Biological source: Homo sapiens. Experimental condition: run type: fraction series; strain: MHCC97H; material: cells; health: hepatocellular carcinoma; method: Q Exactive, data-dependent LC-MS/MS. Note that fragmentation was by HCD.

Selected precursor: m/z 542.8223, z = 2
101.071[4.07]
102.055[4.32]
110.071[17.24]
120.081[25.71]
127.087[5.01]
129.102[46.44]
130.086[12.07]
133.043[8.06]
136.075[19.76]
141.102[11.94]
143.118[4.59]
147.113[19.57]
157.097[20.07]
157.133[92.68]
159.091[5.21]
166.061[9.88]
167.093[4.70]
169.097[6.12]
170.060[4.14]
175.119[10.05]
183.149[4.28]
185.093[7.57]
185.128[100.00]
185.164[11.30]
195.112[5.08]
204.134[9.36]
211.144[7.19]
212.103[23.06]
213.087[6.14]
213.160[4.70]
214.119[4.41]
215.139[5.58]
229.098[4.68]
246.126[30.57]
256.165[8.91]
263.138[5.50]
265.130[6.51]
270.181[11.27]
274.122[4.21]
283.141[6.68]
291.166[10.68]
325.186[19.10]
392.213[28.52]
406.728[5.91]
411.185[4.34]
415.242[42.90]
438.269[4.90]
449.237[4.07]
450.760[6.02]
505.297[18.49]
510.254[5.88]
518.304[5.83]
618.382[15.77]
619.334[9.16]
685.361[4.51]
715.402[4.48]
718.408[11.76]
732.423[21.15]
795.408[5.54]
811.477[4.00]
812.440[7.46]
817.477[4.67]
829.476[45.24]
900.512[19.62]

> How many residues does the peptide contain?
Number of residues: 11.

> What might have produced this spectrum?
ALAPNLLTSGK - firm, 99%

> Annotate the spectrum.
185.128 = b2, 157.133 = a2, 129.102 = y1-H2O, 829.476 = y8, 415.242 = y8^2, 392.213 = y4, 212.103 = internal PN, 732.423 = y7, 900.512 = y9, 147.113 = y1, 325.186 = internal PNL, 505.297 = y5, 618.382 = y6, 130.086 = y1-NH3, 141.102 = internal AP-CO, 291.166 = y3, 204.134 = y2, 256.165 = b3, 283.141 = internal APN, 169.097 = internal AP, 450.760 = y9^2, 406.728 = y8-NH3^2, 215.139 = internal LT, 438.269 = internal PNLL, 715.402 = y7-NH3

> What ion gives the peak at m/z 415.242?
m/z 415.242 is identified as y8^2, representing the last 8 residues (PNLLTSGK), charge 2+.

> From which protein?
DNA-directed RNA polymerase I subunit RPA34 (POLR1G, O15446), residues 164 to 174.

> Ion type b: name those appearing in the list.
b2 and b3.

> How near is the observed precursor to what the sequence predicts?
Taking 542.8217 as the calculated m/z, the error equals +1.1 ppm.